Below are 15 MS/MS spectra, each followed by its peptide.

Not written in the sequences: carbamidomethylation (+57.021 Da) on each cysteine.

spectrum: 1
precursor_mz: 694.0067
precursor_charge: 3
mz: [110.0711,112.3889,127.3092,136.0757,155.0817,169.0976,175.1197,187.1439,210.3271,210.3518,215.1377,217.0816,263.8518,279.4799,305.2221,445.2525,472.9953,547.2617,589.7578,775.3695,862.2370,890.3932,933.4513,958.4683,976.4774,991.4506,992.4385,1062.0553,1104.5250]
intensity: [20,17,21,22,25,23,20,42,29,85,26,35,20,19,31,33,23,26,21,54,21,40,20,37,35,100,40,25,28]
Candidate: RNFEVGTATITDTNDAQAR - fairly confident, 90%
Modified residues: none
Molecular formula: C85H138N28O33
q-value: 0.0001
Species: Cupriavidus necator
Annotation: y9 at 991.4506 | y7 at 775.3695 | y8 at 890.3932 | b9-H2O at 958.4683 | b9 at 976.4774 | y4 at 445.2525 | y10 at 1104.5250 | b4 at 547.2617 | y1 at 175.1197

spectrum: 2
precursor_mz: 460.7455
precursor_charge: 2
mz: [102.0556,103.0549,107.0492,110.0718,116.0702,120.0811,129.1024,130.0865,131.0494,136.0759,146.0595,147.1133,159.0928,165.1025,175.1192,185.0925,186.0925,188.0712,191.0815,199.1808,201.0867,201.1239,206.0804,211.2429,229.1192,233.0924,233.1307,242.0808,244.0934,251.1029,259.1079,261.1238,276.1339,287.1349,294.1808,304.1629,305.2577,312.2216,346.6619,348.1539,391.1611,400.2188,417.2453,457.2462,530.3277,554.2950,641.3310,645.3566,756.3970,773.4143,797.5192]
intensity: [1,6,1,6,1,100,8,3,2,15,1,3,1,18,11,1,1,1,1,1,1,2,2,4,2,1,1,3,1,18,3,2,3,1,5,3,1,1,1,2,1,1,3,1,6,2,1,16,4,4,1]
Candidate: FQDLLER - confident, 99%
Modified residues: none
Molecular formula: C41H65N11O13
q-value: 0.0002
Species: Cupriavidus necator
Annotation: F immonium at 120.0811 | y5 at 645.3566 | y1 at 175.1192 | y4 at 530.3277 | y6 at 773.4143 | y3 at 417.2453 | b2 at 276.1339 | b2-NH3 at 259.1079 | y2 at 304.1629 | internal DL-CO at 201.1239 | internal DL at 229.1192 | y3-NH3 at 400.2188 | y2-NH3 at 287.1349 | b3 at 391.1611 | E immonium at 102.0556 | internal QD at 244.0934

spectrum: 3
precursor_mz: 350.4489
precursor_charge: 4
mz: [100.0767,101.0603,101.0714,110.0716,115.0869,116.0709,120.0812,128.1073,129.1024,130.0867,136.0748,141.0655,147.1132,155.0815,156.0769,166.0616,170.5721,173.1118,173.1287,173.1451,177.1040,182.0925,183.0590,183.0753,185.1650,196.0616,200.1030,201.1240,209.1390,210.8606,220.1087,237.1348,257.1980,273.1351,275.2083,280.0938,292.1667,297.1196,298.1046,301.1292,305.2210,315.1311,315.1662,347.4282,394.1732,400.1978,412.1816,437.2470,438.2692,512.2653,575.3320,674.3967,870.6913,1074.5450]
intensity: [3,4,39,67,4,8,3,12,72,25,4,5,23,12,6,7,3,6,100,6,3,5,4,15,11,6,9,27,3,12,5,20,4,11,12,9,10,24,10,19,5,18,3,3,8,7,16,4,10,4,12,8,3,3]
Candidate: QADPLSLVHYKK - confident, 99%
Modified residues: none
Molecular formula: C64H103N17O18
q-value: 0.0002
Species: Cupriavidus necator
Annotation: internal LS-CO at 173.1287 | y1-H2O at 129.1024 | H immonium at 110.0716 | a1 at 101.0714 | internal LS at 201.1240 | y1-NH3 at 130.0867 | b3-H2O at 297.1196 | y1 at 147.1132 | internal VH at 237.1348 | internal HY at 301.1292 | b3 at 315.1311 | b4 at 412.1816 | b2-NH3 at 183.0753 | y2 at 275.2083 | y4 at 575.3320 | internal HY-CO at 273.1351 | b3-NH3 at 298.1046 | internal YK at 292.1667 | y3 at 438.2692 | b2 at 200.1030 | y5 at 674.3967 | b4-H2O at 394.1732 | internal VHY at 400.1978 | b2-H2O at 182.0925 | Y immonium at 136.0748 | y2-H2O at 257.1980 | internal VH-CO at 209.1390

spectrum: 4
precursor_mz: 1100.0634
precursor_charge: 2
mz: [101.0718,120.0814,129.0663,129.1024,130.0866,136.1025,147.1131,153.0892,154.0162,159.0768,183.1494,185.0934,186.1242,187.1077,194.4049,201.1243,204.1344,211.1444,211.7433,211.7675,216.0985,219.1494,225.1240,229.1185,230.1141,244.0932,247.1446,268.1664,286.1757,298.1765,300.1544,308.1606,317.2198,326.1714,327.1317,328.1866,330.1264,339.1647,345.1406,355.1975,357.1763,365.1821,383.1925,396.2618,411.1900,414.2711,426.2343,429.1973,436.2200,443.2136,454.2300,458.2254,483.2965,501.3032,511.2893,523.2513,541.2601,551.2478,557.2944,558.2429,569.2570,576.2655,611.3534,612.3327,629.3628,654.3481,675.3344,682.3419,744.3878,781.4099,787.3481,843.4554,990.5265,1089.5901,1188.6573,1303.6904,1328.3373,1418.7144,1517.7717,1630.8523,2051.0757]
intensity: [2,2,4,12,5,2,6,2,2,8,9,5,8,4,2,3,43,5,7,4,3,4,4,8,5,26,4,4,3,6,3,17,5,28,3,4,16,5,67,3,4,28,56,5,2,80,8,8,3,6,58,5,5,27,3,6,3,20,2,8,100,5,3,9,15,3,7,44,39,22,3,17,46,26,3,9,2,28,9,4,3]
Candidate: [Gln->pyro-Glu]-QLTGADLVDDVVFVDQSPIGK - confident, 99%
Modified residues: cyclisation to pyroglutamate on the N-terminus
Molecular formula: C98H155N23O34
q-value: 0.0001
Species: Cupriavidus necator
Annotation: b6 at 569.2570 | y4 at 414.2711 | internal TGAD at 345.1406 | b5 at 454.2300 | b4 at 383.1925 | y9 at 990.5265 | b7 at 682.3419 | y2 at 204.1344 | y7 at 744.3878 | b3 at 326.1714 | y13 at 1418.7144 | b4-H2O at 365.1821 | y5 at 501.3032 | y10 at 1089.5901 | internal DQ at 244.0932 | b8 at 781.4099 | b6-H2O at 551.2478 | y8 at 843.4554 | b3-H2O at 308.1606 | y6 at 629.3628 | y1-H2O at 129.1024 | y6-NH3 at 612.3327 | y12 at 1303.6904 | internal PI-CO at 183.1494 | y2-H2O at 186.1242 | internal TG at 159.0768 | a5 at 426.2343 | internal DL at 229.1185 | internal VDDV at 429.1973 | y1 at 147.1131 | internal DLVD at 443.2136 | a3 at 298.1765 | y4-H2O at 396.2618 | y1-NH3 at 130.0866 | internal TGA at 230.1141 | y3 at 317.2198 | internal PI at 211.1444 | internal SP at 185.0934 | y5-H2O at 483.2965 | internal GADL at 357.1763 | internal VF-CO at 219.1494 | y2-NH3 at 187.1077 | internal PIG at 268.1664 | internal DLV at 328.1866 | b2 at 225.1240 | internal GA at 129.0663 | internal VF at 247.1446 | a4 at 355.1975 | y6-H2O at 611.3534 | internal DL-CO at 201.1243 | b5-H2O at 436.2200 | internal ADL at 300.1544 | y11 at 1188.6573 | internal QS at 216.0985 | a7 at 654.3481 | a6 at 541.2601 | F immonium at 120.0814 | Q immonium at 101.0718

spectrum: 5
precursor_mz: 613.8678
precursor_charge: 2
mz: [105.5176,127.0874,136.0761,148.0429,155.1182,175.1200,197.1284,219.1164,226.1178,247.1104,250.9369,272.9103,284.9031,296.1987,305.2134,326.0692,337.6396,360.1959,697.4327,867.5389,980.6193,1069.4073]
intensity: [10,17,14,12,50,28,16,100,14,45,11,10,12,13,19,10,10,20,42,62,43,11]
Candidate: M[Oxidation]VLGLPAQLLR - fairly confident, 90%
Modified residues: oxidation on M1
Molecular formula: C55H99N15O14S
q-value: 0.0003
Species: Cupriavidus necator
Annotation: a2 at 219.1164 | y8 at 867.5389 | b2 at 247.1104 | y9 at 980.6193 | y6 at 697.4327 | y1 at 175.1200 | b3 at 360.1959 | b3-CH4SO at 296.1987

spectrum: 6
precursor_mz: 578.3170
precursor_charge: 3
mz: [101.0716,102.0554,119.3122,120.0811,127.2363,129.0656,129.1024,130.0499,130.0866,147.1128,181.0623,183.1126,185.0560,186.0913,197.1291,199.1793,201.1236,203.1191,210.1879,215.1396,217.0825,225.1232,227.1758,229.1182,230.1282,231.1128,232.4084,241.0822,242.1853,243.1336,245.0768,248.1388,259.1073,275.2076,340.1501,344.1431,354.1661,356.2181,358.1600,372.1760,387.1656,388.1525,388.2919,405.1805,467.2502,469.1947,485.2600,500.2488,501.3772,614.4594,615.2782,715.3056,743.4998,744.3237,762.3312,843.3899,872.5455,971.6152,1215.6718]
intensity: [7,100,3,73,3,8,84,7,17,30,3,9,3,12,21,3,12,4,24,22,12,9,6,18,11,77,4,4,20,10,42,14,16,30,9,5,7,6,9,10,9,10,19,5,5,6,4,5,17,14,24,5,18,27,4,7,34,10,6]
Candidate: QFEIDEVEELLLKK - confident, 99%
Modified residues: none
Molecular formula: C79H129N17O26
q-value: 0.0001
Species: Cupriavidus necator
Annotation: E immonium at 102.0554 | y1-H2O at 129.1024 | F immonium at 120.0811 | y7 at 872.5455 | y2 at 275.2076 | y1 at 147.1128 | b6-H2O at 744.3237 | b5-H2O at 615.2782 | y3 at 388.2919 | y6 at 743.4998 | y4 at 501.3772 | y1-NH3 at 130.0866 | b2-NH3 at 259.1073 | y5 at 614.4594 | a2 at 248.1388 | internal EEL at 372.1760 | b3-NH3 at 388.1525 | y8 at 971.6152 | internal EID at 358.1600 | b3-H2O at 387.1656 | internal EID-H2O at 340.1501 | internal EEL-H2O at 354.1661 | a1 at 101.0716 | b7-H2O at 843.3899 | internal ELL at 356.2181 | b4-H2O at 500.2488 | b3 at 405.1805 | internal DEV at 344.1431 | internal EELL at 485.2600 | b6 at 762.3312

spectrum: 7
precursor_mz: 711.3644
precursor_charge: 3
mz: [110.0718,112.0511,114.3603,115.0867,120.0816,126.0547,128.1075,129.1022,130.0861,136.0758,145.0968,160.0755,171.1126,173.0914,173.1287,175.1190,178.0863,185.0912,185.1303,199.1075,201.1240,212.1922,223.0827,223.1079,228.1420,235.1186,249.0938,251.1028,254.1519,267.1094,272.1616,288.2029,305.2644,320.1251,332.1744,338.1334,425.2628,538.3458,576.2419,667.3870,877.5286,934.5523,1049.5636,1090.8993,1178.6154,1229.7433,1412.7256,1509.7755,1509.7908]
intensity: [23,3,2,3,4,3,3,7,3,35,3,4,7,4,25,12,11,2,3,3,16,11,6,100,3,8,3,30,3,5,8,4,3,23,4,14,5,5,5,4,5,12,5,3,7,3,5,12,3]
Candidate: SYSIATPPHEDGPIELHIR - confident, 99%
Modified residues: none
Molecular formula: C95H146N26O30
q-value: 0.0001
Species: Cupriavidus necator
Annotation: a2 at 223.1079 | Y immonium at 136.0758 | b2 at 251.1028 | internal SI-CO at 173.1287 | H immonium at 110.0718 | b3-H2O at 320.1251 | internal SI at 201.1240 | b3 at 338.1334 | y1 at 175.1190 | y8 at 934.5523 | y13 at 1509.7755 | internal SIA at 272.1616 | internal PH at 235.1186 | y10 at 1178.6154 | internal TP-CO at 171.1126 | y4 at 538.3458 | internal PPHED at 576.2419 | y9 at 1049.5636 | y3 at 425.2628 | y7 at 877.5286 | internal HE at 267.1094 | y12 at 1412.7256 | y5 at 667.3870 | y2 at 288.2029 | internal PPH at 332.1744 | internal AT at 173.0914 | internal TP at 199.1075 | internal SIA-H2O at 254.1519 | internal AT-CO at 145.0968 | internal IA at 185.1303

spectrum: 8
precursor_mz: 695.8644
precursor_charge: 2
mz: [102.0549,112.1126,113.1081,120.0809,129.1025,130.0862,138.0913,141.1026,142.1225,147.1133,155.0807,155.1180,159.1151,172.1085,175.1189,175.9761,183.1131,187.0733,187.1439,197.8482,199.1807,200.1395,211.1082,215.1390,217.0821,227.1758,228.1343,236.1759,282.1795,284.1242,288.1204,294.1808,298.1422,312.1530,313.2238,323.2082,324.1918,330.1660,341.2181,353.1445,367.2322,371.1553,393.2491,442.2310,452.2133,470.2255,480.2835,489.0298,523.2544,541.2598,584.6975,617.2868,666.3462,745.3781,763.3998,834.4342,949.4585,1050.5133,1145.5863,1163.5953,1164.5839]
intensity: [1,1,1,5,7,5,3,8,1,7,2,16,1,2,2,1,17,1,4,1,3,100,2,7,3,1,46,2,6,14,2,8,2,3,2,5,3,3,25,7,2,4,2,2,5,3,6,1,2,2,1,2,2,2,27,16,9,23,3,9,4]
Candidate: NLLTDAPGESVFK - confident, 99%
Modified residues: none
Molecular formula: C62H99N15O21
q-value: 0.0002
Species: Cupriavidus necator
Annotation: a2 at 200.1395 | b2 at 228.1343 | y7 at 763.3998 | b3 at 341.2181 | y10 at 1050.5133 | y8 at 834.4342 | internal DAP at 284.1242 | y9 at 949.4585 | y11 at 1163.5953 | y2 at 294.1808 | internal LT at 215.1390 | y1 at 147.1133 | y1-H2O at 129.1025 | y4 at 480.2835 | b3-H2O at 323.2082 | F immonium at 120.0809 | y1-NH3 at 130.0862 | internal PGES at 371.1553 | internal LT-CO at 187.1439 | internal PGESV at 470.2255 | b3-NH3 at 324.1918 | y11-H2O at 1145.5863 | internal LL-CO at 199.1807 | internal LTD at 330.1660 | internal LTD-H2O at 312.1530 | internal TD at 217.0821 | y6 at 666.3462 | internal PG at 155.0807 | internal TDA at 288.1204 | b2-NH3 at 211.1082 | y3 at 393.2491 | a3 at 313.2238 | E immonium at 102.0549 | internal LL at 227.1758 | internal DA at 187.0733

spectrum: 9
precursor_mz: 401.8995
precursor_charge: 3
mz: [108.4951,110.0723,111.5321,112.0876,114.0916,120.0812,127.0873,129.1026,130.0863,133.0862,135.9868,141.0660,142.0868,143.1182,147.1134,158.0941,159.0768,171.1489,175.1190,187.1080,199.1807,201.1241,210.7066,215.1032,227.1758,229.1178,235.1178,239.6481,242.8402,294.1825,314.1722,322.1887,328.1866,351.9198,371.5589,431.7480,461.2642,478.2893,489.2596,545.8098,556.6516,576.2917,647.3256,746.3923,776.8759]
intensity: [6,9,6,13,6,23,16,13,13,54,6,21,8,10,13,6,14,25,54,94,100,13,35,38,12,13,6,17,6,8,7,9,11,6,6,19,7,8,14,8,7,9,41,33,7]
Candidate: LLDVVADRFR - confident, 99%
Modified residues: none
Molecular formula: C54H90N16O15
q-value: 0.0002
Species: Cupriavidus necator
Annotation: a2 at 199.1807 | internal DV-CO at 187.1080 | y1 at 175.1190 | y5-NH3 at 647.3256 | internal DV at 215.1032 | y6-NH3 at 746.3923 | F immonium at 120.0812 | y7++ at 431.7480 | y3++ at 239.6481 | y8++ at 489.2596 | internal LD-CO at 201.1241 | internal LD at 229.1178 | R-NH3 immonium at 112.0876 | b2 at 227.1758 | internal LDV at 328.1866 | y2 at 322.1887 | y4-NH3 at 576.2917 | y9++ at 545.8098 | y3 at 478.2893 | internal DVV at 314.1722 | y3-NH3 at 461.2642 | y1-NH3 at 158.0941

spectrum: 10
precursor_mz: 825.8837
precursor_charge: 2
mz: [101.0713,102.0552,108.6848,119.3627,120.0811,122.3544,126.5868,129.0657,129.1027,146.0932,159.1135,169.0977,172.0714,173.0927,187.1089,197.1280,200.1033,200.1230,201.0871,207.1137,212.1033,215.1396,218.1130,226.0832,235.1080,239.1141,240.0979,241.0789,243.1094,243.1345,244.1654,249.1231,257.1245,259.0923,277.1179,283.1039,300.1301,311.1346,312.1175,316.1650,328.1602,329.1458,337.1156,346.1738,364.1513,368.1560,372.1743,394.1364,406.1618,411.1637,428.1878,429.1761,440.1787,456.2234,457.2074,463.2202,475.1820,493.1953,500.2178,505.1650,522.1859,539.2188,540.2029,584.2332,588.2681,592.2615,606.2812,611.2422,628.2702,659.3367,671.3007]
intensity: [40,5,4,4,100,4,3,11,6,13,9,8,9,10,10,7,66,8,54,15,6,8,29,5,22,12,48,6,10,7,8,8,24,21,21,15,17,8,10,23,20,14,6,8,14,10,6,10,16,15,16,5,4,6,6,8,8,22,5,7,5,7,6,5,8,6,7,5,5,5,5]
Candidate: VSFEELTAEGNQQQA - fairly confident, 90%
Modified residues: none
Molecular formula: C69H107N19O28
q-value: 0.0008
Species: Cupriavidus necator
Annotation: F immonium at 120.0811 | y2-H2O at 200.1033 | y2-NH3 at 201.0871 | Q immonium at 101.0713 | y2 at 218.1130 | b3-H2O at 316.1650 | internal SFEE at 493.1953 | y3-H2O at 328.1602 | internal GNQ at 300.1301 | internal GNQQ at 428.1878 | internal FEE at 406.1618 | y3-NH3 at 329.1458 | internal SFE at 364.1513 | b2 at 187.1089 | a2 at 159.1135 | b2-H2O at 169.0977 | y3 at 346.1738 | y5 at 588.2681 | b4 at 463.2202 | b5 at 592.2615 | y4-NH3 at 457.2074 | y4-H2O at 456.2234 | internal EEL at 372.1743 | internal EGNQ at 429.1761 | E immonium at 102.0552 | y6-NH3 at 628.2702

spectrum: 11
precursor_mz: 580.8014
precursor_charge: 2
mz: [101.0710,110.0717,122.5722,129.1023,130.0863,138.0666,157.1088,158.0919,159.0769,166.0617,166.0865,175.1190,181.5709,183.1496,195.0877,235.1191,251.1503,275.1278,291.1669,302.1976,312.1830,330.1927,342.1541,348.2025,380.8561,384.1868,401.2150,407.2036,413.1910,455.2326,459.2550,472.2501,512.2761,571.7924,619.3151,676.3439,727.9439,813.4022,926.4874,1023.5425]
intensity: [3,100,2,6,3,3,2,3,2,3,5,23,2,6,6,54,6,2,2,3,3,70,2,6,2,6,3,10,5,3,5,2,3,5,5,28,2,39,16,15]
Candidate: HPLHGFAPER - confident, 99%
Modified residues: none
Molecular formula: C53H77N17O13
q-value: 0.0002
Annotation: H immonium at 110.0717 | b3-H2O at 330.1927 | b2 at 235.1191 | y7 at 813.4022 | y6 at 676.3439 | y1 at 175.1190 | y8 at 926.4874 | y9 at 1023.5425 | y7++ at 407.2036 | y3-NH3 at 384.1868 | internal HG at 195.0877 | b3 at 348.2025 | internal LH at 251.1503 | precursor-H2O++ at 571.7924 | y5 at 619.3151 | internal HGFA at 413.1910 | y3 at 401.2150 | y1-NH3 at 158.0919 | y4-NH3 at 455.2326 | y9++ at 512.2761 | y1-H2O at 157.1088 | y4 at 472.2501 | internal HGF at 342.1541

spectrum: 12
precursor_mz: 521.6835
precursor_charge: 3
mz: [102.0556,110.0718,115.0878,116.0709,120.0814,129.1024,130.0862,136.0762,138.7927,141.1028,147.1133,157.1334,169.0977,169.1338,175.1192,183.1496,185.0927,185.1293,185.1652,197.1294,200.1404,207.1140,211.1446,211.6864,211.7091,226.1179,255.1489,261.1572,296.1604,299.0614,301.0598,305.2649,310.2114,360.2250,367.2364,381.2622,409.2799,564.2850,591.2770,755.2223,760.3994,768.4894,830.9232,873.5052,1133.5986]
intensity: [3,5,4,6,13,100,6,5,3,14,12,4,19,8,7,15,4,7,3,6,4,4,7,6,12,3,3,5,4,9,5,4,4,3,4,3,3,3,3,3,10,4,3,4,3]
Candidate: KALALGLKPIVVVNK - fairly confident, 90%
Modified residues: none
Molecular formula: C74H135N19O17
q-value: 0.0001
Species: Cupriavidus necator
Annotation: y1-H2O at 129.1024 | y1 at 147.1133 | y1-NH3 at 130.0862 | y2 at 261.1572 | b2 at 200.1404 | y7 at 768.4894 | b4-NH3 at 367.2364 | y3 at 360.2250

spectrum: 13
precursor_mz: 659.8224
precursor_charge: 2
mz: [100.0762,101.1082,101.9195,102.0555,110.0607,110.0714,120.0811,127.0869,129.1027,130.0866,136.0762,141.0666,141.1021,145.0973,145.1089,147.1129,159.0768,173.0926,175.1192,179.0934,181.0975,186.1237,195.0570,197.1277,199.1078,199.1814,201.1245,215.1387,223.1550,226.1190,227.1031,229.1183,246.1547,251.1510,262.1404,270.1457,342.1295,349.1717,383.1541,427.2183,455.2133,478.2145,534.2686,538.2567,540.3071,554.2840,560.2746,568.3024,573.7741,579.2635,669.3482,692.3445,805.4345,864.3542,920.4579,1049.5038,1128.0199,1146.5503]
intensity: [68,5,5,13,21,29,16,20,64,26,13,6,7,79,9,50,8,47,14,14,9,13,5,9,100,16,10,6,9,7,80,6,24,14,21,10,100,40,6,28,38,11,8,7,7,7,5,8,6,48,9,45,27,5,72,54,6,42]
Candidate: ATPEDIITESDK - confident, 99%
Modified residues: none
Molecular formula: C55H91N13O24
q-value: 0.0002
Species: Cupriavidus necator
Annotation: internal PED at 342.1295 | internal TP at 199.1078 | internal PE at 227.1031 | a2 at 145.0973 | y8 at 920.4579 | y1-H2O at 129.1027 | y9 at 1049.5038 | y1 at 147.1129 | y5 at 579.2635 | b2 at 173.0926 | y6 at 692.3445 | y10 at 1146.5503 | y3 at 349.1717 | internal PEDI at 455.2133 | y7 at 805.4345 | y1-NH3 at 130.0866 | y2 at 262.1404 | E immonium at 102.0555 | y4 at 478.2145 | b3 at 270.1457 | internal DI-CO at 201.1245 | internal PEDIIT at 669.3482 | internal TP-H2O at 181.0975 | internal IT-H2O at 197.1277 | internal PEDII at 568.3024 | internal DI at 229.1183 | y10++ at 573.7741 | internal IT at 215.1387 | K immonium at 101.1082

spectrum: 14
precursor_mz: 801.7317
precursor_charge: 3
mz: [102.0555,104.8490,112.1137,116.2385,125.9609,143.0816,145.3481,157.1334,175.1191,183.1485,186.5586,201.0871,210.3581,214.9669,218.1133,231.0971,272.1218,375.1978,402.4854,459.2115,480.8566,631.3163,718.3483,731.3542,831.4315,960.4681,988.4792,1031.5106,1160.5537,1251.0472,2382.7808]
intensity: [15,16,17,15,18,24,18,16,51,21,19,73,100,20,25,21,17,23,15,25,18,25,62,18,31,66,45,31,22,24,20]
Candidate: [Acetyl]-M[Oxidation]NKGELVSAIAAEAELSNAAAER - fairly confident, 85%
Modified residues: acetylation on the N-terminus and oxidation on M1
Molecular formula: C99H167N29O38S
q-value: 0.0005
Species: Cupriavidus necator
Annotation: y9 at 960.4681 | y7 at 718.3483 | y1 at 175.1191 | b9 at 988.4792 | y10 at 1031.5106 | y8 at 831.4315 | y6 at 631.3163 | y3 at 375.1978 | y11 at 1160.5537 | internal AAE at 272.1218 | E immonium at 102.0555

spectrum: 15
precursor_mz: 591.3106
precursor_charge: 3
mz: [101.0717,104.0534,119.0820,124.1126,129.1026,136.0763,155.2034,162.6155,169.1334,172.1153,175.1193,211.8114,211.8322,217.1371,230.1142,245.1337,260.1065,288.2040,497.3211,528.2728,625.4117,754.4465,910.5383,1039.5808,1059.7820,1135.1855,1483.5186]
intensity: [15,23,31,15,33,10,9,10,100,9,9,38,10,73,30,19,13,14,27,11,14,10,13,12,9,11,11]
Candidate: IMTQMQEGVEKPRPK - fairly confident, 90%
Modified residues: none
Molecular formula: C75H130N22O23S2
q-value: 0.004
Species: Cupriavidus necator
Annotation: a2 at 217.1371 | y1-H2O at 129.1026 | y4 at 497.3211 | M immonium at 104.0534 | b2 at 245.1337 | Q immonium at 101.0717 | y5 at 625.4117 | y8 at 910.5383 | y9 at 1039.5808 | y6 at 754.4465

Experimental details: This sample is of Cupriavidus necator H16 origin. Promoter pull-down assays with crude protein extracts of a Ralstonia eutropha (Cupriavidus necator) H16-derived PHA copolymer-producing strain were used to find putative transcriptional regulators of the phasin gene phaP1 and the depolymerase genes phaZ3 and phaZ5. Extracts came from the growth phase (24 h, basal PHA) and the PHA-accumulation phase (72 h) on canola oil. Biotinylated promoter DNA on streptavidin magnetic beads pulled down proteins from French-press lysates. Eluates were separated by SDS-PAGE, then in-gel reduced, alkylated and trypsin-digested, and desalted on C18 StageTips. Analysis used a 50 cm C18 nanoLC column on a Q Exactive HF, DDA top10 HCD. Proteins were subjected to digestion with trypsin. Data acquired on Q Exactive HF. Peaks come from MaxQuant's processed lists, in which most multiply charged fragments are given as 1+.